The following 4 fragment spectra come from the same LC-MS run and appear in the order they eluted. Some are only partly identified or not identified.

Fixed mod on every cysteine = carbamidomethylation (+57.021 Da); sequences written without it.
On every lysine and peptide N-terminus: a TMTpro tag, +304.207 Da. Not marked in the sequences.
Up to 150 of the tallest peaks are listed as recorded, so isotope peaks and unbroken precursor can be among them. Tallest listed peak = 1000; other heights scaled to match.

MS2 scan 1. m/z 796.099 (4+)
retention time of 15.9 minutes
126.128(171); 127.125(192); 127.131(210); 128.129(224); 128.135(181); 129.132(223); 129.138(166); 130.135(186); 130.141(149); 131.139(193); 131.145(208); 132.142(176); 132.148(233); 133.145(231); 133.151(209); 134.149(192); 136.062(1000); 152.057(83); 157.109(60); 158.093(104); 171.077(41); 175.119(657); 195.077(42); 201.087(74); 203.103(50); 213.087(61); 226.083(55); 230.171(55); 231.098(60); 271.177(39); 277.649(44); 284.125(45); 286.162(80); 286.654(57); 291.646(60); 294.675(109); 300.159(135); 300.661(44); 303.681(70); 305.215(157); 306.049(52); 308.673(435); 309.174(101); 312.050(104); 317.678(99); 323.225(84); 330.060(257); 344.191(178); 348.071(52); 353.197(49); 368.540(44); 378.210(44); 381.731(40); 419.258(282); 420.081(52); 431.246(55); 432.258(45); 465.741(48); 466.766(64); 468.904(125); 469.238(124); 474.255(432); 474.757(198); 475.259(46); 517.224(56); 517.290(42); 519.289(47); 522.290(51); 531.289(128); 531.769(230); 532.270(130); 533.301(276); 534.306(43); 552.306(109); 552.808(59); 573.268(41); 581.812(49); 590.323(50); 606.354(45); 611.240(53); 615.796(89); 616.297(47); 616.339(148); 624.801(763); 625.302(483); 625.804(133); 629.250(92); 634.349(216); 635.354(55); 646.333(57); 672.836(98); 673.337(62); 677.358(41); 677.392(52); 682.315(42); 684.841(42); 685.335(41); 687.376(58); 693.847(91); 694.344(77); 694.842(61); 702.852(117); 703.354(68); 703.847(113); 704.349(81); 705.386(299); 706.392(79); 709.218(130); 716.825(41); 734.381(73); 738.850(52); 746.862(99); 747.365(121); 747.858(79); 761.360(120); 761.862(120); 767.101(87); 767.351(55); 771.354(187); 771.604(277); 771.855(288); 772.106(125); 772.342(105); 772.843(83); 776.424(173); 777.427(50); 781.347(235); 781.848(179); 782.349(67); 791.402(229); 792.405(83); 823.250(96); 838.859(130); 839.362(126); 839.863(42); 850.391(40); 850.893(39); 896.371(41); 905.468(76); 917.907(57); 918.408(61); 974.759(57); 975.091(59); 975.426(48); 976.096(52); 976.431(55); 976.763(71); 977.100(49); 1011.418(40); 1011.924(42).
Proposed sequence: NNTAADT(ph)EDEESDGEDRGGGTSGSLRR selected as M+1, 0.70 / NNTAADTEDEES(ph)DGEDRGGGTSGSLRR selected as M+1, 0.20 / another sequence or form, 0.10
Organism: Mus musculus
Assignments for the first candidate: reporter 126.13, reporter 127.13, reporter 127.13, reporter 128.13, reporter 128.14, reporter 129.13, reporter 129.14, reporter 130.14, reporter 130.14, reporter 131.14, reporter 131.15, reporter 132.14, reporter 132.15, reporter 133.15, reporter 133.15, reporter 134.15, y1-H2O 157.11, y1-NH3 158.09, y1 175.12, intact tag 305.22, y11+++ 368.54, b1 419.26, y10-NH3++ 465.74, y14+++ 468.90, y14+++ 13C 469.24, y10++ 474.26, y10++ 13C 474.76, y10++ 13C2 475.26, b2 533.30, b2 13C 534.31, y11++ 552.31, y11++ 13C 552.81, a3 606.35, b3-H2O 616.34, b3 634.35, b3 13C 635.35, a4 677.39, b4-H2O 687.38, y14-H2O++ 693.85, y14-H2O++ 13C 694.34, y14-H2O++ 13C2 694.84, y14++ 702.85, y14++ 13C 703.35, b4 705.39, b4 13C 706.39, p-H3PO4++++ 771.35, p-H3PO4++++ 13C 771.60, p-H3PO4++++ 13C2 771.86, p-H3PO4++++ 13C3 772.11, b5 776.42, b5 13C 777.43

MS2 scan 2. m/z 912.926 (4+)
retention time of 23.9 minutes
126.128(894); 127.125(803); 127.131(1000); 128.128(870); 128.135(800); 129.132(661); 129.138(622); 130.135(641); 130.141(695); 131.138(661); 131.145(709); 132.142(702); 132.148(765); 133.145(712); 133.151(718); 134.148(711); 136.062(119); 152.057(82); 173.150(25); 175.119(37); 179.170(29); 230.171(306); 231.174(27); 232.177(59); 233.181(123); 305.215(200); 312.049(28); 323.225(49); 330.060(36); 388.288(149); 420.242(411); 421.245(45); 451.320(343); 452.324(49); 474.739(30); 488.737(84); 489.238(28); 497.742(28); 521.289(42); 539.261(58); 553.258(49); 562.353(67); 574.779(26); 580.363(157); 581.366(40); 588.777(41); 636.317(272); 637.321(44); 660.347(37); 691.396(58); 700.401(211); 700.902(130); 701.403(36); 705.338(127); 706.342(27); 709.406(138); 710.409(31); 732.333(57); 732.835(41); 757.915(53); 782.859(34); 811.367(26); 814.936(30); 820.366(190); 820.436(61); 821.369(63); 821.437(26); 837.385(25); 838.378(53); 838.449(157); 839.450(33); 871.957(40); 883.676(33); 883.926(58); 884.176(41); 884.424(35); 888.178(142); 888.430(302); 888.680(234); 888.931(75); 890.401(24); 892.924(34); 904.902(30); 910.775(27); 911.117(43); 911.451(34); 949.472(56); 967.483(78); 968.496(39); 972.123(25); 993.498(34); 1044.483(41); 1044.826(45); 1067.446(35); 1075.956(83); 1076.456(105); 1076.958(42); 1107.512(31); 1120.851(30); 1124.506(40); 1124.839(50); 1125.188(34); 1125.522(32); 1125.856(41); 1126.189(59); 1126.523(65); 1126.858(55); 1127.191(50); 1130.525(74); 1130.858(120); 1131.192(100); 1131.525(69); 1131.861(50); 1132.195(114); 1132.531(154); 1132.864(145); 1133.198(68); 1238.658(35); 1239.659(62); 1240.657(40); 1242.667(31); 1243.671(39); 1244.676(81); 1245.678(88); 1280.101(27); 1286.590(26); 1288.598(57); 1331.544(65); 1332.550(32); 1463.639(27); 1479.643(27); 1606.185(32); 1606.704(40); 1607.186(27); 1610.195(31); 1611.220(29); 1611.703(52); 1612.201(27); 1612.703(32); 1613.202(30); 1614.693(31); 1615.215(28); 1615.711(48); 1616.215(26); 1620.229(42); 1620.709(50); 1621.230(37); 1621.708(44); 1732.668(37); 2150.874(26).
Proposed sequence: DTDS(ph)DREAGTETGGENNDKEEEEK selected as M+1, 0.95
Mods: phosphorylation on S4; Monoisotopic mass: 3646.6577 Da; Organism: Mus musculus
Assignments: reporter 126.13, reporter 127.13, reporter 127.13, reporter 128.13, reporter 128.14, reporter 129.13, reporter 129.14, reporter 130.14, reporter 130.14, reporter 131.14, reporter 131.15, reporter 132.14, reporter 132.15, reporter 133.15, reporter 133.15, reporter 134.15, intact tag 305.22, b1 420.24, b1 13C 421.25, y1 451.32, y1 13C 452.32, b6-H3PO4++ 488.74, b6-H3PO4++ 13C 489.24, b2 521.29, b7-H3PO4++ 553.26, y2-H2O 562.35, y2 580.36, y2 13C 581.37, b8-H3PO4++ 588.78, b3 636.32, b3 13C 637.32, y3-H2O 691.40, y6++ 700.40, y6++ 13C 700.90, y6++ 13C2 701.40, b4-H3PO4 705.34, b4-H3PO4 13C 706.34, y3 709.41, y3 13C 710.41, b11-H3PO4++ 732.33, b11-H3PO4++ 13C 732.84, y7++ 757.92, b12-H3PO4++ 782.86, b13-H3PO4++ 811.37, y8++ 814.94, b5-H3PO4 820.37, y4-H2O 820.44, b5-H3PO4 13C 821.37, y4-H2O 13C 821.44, y4 838.45, y4 13C 839.45, y9++ 871.96, p-H3PO4++++ 888.18, p-H3PO4++++ 13C 888.43, p-H3PO4++++ 13C2 888.68, p-H3PO4++++ 13C3 888.93, y19+++ 910.78, y19+++ 13C 911.12, y19+++ 13C2 911.45, y5 967.48, y12++ 993.50, b18-H3PO4++ 1075.96, b18-H3PO4++ 13C 1076.46, b18-H3PO4++ 13C2 1076.96, b9 1331.54, b9 13C 1332.55

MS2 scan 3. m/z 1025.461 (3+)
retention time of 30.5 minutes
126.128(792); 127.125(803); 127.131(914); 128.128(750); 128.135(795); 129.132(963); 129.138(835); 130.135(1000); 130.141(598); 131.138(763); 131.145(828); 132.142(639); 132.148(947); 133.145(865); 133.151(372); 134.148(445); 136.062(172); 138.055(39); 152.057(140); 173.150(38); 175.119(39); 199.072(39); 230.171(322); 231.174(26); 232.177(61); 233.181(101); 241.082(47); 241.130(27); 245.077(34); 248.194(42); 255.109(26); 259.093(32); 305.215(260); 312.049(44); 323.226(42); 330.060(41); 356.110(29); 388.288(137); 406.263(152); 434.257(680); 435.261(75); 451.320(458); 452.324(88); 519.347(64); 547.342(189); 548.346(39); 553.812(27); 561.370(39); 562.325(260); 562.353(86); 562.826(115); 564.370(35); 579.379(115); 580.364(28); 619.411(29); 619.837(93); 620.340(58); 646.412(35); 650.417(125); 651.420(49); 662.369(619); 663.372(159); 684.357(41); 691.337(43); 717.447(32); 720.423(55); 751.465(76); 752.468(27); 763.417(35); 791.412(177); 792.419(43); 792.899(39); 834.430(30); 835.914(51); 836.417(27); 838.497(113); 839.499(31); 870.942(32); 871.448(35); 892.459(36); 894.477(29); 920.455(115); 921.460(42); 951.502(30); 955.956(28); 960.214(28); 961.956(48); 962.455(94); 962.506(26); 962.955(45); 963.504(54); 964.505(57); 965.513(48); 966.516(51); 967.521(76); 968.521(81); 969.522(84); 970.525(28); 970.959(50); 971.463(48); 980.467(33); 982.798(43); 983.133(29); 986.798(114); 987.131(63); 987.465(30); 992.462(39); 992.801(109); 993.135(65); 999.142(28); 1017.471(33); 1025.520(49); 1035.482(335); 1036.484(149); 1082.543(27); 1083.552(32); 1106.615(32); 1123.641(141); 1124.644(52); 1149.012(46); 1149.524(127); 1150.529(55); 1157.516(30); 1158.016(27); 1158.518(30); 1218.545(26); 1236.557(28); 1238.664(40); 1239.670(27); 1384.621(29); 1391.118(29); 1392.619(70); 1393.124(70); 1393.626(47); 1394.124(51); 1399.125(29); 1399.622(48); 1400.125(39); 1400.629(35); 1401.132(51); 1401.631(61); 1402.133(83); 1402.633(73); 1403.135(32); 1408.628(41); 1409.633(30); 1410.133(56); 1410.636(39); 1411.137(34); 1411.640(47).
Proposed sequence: ELDEEDNSS(ph)SSEEDRESTAQK selected as M+1, 0.75 / ELDEEDNSSS(ph)SEEDRESTAQK selected as M+1, 0.10 / ELDEEDNS(ph)SSSEEDRESTAQK selected as M+1, 0.05
Organism: Mus musculus
Assignments for the first candidate: reporter 126.13, reporter 127.13, reporter 127.13, reporter 128.13, reporter 128.14, reporter 129.13, reporter 129.14, reporter 130.14, reporter 130.14, reporter 131.14, reporter 131.15, reporter 132.14, reporter 132.15, reporter 133.15, reporter 133.15, reporter 134.15, internal-EE-H2O 241.08, internal-DE 245.08, internal-EE 259.09, intact tag 305.22, a1 406.26, b1 434.26, b1 13C 435.26, y1 451.32, y1 13C 452.32, a2 519.35, b2 547.34, b2 13C 548.35, y7-NH3++ 553.81, y2-H2O 561.37, y7++ 562.33, y2-NH3 562.35, y7++ 13C 562.83, y2 579.38, y8++ 619.84, y8++ 13C 620.34, y3 650.42, y3 13C 651.42, b3 662.37, b3 13C 663.37, y9++ 684.36, y4 751.47, y4 13C 752.47, a4 763.42, b4 791.41, b4 13C 792.42, y12++ 835.91, y12++ 13C 836.42, y5 838.50, y5 13C 839.50, a5 892.46, b5 920.46, b5 13C 921.46, y15-H3PO4++ 970.96, y15-H3PO4++ 13C 971.46, p-H3PO4+++ 992.46, p-H3PO4+++ 13C 992.80, p-H3PO4+++ 13C2 993.14, b6-H2O 1017.47, b6 1035.48, b6 13C 1036.48, y7-NH3 1106.62, y7 1123.64, y7 13C 1124.64, b7 1149.52, b7 13C 1150.53, y18-H3PO4++ 1157.52, y18-H3PO4++ 13C 1158.02, y18-H3PO4++ 13C2 1158.52, b8-H2O 1218.55, b8 1236.56, y8 1238.66, y8 13C 1239.67, b10-H3PO4 1392.62, b10-H3PO4 13C 1393.63

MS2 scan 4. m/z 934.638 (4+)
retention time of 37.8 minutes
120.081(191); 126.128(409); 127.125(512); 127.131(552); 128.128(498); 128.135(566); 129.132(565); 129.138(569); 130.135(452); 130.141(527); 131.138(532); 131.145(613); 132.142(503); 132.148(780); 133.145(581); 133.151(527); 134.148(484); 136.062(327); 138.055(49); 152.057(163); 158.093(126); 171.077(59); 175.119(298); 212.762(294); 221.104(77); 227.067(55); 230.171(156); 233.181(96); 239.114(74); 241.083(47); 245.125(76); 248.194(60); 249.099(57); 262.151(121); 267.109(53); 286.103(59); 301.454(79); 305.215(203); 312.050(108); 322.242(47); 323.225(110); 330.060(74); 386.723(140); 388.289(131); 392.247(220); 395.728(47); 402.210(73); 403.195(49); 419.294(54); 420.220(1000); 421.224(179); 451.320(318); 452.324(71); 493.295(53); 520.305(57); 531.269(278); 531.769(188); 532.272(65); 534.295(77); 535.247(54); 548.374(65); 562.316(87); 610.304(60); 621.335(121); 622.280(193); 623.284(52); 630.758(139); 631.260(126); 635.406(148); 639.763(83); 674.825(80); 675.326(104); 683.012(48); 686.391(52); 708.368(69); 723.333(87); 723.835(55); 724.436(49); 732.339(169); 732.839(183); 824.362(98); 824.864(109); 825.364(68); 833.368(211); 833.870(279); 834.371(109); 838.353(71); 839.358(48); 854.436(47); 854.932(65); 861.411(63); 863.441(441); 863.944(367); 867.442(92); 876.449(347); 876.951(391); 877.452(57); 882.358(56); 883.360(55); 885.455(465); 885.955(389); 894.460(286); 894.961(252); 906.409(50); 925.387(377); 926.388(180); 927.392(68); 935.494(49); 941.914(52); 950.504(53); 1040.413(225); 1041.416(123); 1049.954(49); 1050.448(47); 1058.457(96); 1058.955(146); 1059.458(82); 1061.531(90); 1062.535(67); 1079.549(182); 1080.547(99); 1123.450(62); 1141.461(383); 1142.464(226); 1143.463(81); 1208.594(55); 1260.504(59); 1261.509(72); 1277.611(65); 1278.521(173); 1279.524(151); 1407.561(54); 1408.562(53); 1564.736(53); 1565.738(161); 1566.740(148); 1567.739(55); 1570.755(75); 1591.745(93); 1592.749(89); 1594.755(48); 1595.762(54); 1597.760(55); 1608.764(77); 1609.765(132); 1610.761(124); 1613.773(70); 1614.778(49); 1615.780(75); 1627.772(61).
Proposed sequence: RNAGS(ph)SSDGTEDSDFSTDLEHTDSSESDGTSR selected as M+2, 0.60 / RNAGSS(ph)SDGTEDSDFSTDLEHTDSSESDGTSR selected as M+2, 0.15 / RNAGSSS(ph)DGTEDSDFSTDLEHTDSSESDGTSR selected as M+2, 0.15
Organism: Mus musculus
Assignments for the first candidate: immonium F 120.08, reporter 126.13, reporter 127.13, reporter 127.13, reporter 128.13, reporter 128.14, reporter 129.13, reporter 129.14, reporter 130.14, reporter 130.14, reporter 131.14, reporter 131.15, reporter 132.14, reporter 132.15, reporter 133.15, reporter 133.15, reporter 134.15, y1-NH3 158.09, y1 175.12, y2-NH3 245.13, y2 262.15, intact tag 305.22, b5-H3PO4++ 386.72, y4-H2O 402.21, y4-NH3 403.20, y4 420.22, y4 13C 421.22, b8-H3PO4++ 531.27, b8-H3PO4++ 13C 531.77, b8-H3PO4++ 13C2 532.27, y5 535.25, b10-H3PO4++ 610.30, y6 622.28, y6 13C 623.28, y12-H2O++ 630.76, y12-H2O++ 13C 631.26, y12++ 639.76, b11-H3PO4++ 674.83, b11-H3PO4++ 13C 675.33, b4-NH3 686.39, b12-H3PO4++ 732.34, b12-H3PO4++ 13C 732.84, b14-H3PO4++ 833.37, b14-H3PO4++ 13C 833.87, b14-H3PO4++ 13C2 834.37, y8 838.35, y8 13C 839.36, b14++ 882.36, y9 925.39, y9 13C 926.39, y9 13C2 927.39, y10 1040.41, y10 13C 1041.42, b18-H3PO4++ 1058.46, b18-H3PO4++ 13C 1058.96, b18-H3PO4++ 13C2 1059.46, b8-H3PO4 1061.53, b8-H3PO4 13C 1062.54, y11-H2O 1123.45, y11 1141.46, y11 13C 1142.46, y11 13C2 1143.46, y12-H2O 1260.50, y12-H2O 13C 1261.51, y12 1278.52, y12 13C 1279.52, y13 1407.56, y13 13C 1408.56

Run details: The sample was taken from Mus musculus. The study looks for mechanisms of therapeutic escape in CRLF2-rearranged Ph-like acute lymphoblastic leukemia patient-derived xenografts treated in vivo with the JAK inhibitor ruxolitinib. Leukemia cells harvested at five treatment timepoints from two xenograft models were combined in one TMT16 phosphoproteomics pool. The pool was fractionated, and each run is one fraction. Experimental condition: run type: fraction series; material: leukemia cells from xenograft; health: CRLF2-rearranged Ph-like B-cell acute lymphoblastic leukemia; treatment: ruxolitinib in vivo; extract: TiO2 phosphopeptide enrichment; mixed channels: ruxolitinib 0, 3, 7, 28, 56 days in two xenograft models; fraction: 4. Proteins were digested with trypsin. Acquired on Q Exactive HF with HCD.